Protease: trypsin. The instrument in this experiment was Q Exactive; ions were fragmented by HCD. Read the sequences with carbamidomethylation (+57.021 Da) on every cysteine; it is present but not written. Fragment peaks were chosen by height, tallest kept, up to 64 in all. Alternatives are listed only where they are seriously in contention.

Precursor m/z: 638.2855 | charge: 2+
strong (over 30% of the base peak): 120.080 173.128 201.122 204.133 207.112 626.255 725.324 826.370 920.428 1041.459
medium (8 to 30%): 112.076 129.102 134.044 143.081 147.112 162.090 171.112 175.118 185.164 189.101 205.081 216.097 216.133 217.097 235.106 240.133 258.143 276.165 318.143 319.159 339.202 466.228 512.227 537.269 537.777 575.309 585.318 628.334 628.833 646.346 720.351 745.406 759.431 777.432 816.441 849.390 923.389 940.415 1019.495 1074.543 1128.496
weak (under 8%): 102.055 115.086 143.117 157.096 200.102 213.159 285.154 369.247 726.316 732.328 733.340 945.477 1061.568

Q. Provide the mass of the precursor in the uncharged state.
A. M = (m/z − 1.00728) × 2 = 1274.556 Da.

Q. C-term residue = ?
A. Lysine [K].

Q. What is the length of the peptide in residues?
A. It contains 11 residues.

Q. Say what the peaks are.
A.
y1 +K	147.112
y2 +G	204.133
y3 +N(+0.98)	319.159
y4 +F	466.228
y5 +C	626.255
y6 +V	725.324
y7 +T	826.370
y8 +N	940.415
y9 +T	1041.459
y10 +S	1128.496
b2 +FS	235.106
y1-H2O	129.102
y8-NH3	923.389
y9-H2O^2	512.227
b2-H2O	217.097
b3-H2O	318.143
a2	207.112
int TV-CO	173.128
int TV	201.122
int TN	216.097
Imm-F	120.080

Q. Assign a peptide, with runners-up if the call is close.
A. FSTNTVCFN(+0.98)GK
Probability: 0.99

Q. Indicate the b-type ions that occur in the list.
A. b2.

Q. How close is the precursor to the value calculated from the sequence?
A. Referenced to the computed m/z of 638.2873, the error is -2.9 ppm.